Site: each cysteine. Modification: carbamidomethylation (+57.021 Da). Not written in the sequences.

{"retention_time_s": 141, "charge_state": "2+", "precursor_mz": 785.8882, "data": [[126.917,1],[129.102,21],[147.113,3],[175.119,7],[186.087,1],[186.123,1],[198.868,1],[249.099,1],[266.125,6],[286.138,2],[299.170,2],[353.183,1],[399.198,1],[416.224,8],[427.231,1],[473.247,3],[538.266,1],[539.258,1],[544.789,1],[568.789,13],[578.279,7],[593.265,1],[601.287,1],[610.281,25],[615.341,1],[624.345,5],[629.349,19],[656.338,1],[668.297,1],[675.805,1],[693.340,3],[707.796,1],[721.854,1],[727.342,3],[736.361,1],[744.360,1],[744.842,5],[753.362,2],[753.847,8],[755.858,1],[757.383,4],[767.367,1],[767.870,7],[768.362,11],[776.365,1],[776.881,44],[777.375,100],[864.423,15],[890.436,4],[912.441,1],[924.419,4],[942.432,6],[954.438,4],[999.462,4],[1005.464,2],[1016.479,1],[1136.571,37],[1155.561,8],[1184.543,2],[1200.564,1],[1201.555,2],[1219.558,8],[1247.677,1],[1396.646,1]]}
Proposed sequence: QGLAGQSGQDGRP[Oxidation]GAR - likely, 70% or other - long shot, 30%
Neutral mass: 1569.762 Da
Interpreted peaks:
175.119,y1
186.087,b2
299.170,b3
353.183,b4-NH3
399.198,y4-NH3
416.224,y4
427.231,b5
538.266,b6-NH3
578.279,b12++
601.287,y12++
629.349,y6
693.340,y14++
721.854,y15++
727.342,y7-NH3
744.360,y7
776.881,p-H2O++
777.375,p-NH3++
912.441,y9-NH3
924.419,b10-H2O
942.432,b10
999.462,b11
1016.479,y10
1155.561,b12
1184.543,y12-NH3
1201.555,y12
1396.646,b15

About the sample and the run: Proteins were digested with trypsin. Ions fragmented via HCD.